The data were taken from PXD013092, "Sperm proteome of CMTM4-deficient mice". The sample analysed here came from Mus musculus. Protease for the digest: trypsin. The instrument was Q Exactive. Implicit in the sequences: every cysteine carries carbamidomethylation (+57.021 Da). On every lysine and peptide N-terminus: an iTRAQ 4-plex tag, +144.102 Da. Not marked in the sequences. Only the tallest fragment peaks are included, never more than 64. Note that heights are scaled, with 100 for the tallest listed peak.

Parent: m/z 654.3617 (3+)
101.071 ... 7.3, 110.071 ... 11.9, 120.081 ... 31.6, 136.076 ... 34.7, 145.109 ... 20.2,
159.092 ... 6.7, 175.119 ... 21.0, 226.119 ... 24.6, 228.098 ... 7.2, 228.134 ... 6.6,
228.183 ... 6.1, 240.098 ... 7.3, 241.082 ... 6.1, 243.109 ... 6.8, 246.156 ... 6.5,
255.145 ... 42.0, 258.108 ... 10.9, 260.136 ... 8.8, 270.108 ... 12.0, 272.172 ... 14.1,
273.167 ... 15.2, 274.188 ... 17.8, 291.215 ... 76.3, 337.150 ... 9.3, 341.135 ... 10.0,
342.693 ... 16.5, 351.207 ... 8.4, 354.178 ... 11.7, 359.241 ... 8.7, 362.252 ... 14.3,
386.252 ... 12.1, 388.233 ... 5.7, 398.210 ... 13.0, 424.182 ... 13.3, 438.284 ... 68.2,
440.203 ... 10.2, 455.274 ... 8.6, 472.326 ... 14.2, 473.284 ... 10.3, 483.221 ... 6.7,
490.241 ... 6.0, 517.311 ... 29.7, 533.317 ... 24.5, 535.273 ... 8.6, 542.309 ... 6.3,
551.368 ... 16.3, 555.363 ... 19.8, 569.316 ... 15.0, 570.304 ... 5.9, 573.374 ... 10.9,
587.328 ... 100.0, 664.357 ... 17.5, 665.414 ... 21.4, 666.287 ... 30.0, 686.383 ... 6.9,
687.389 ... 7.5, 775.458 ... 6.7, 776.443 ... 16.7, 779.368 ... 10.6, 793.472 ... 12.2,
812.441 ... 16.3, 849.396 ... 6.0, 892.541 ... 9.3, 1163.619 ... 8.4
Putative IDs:
1) QLSNPQQEVQNIFK 0.99
Formula: C81[13C]6H141N23[15N]2O26 | Calculated monoisotopic mass: 1960.0622 Da | Matched intensity: 53% | Backbone bonds with an ion: 11 of 13 | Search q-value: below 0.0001 | From protein: AP-2 complex subunit alpha-2 (Ap2a2, P17427) | Location: 842-855 | Neutral mass: 1960.063 Da | Order not fixed by the main ion series: P5-Q6, Q7-E8
Interpreted peaks: 101.071 (imm. Q) | 120.081 (imm. F) | 145.109 (tag ion) | 226.119 (int(PQ)) | 228.134 (int(VQ)) | 240.098 (int(QE-H2O)) | 243.109 (int(QN)) | 258.108 (int(QE)) | 273.167 (b1) | 274.188 (y1-NH3) | 291.215 (y1) | 354.178 (int(PQQ)) | 386.252 (b2) | 438.284 (y2) | 455.274 (b3-H2O) | 473.284 (b3) | 483.221 (int(PQQE)) | 551.368 (y3) | 569.316 (b4-H2O) | 570.304 (b4-NH3) | 587.328 (b4) | 665.414 (y4) | 776.443 (y5-NH3) | 793.472 (y5) | 812.441 (b6) | 892.541 (y6)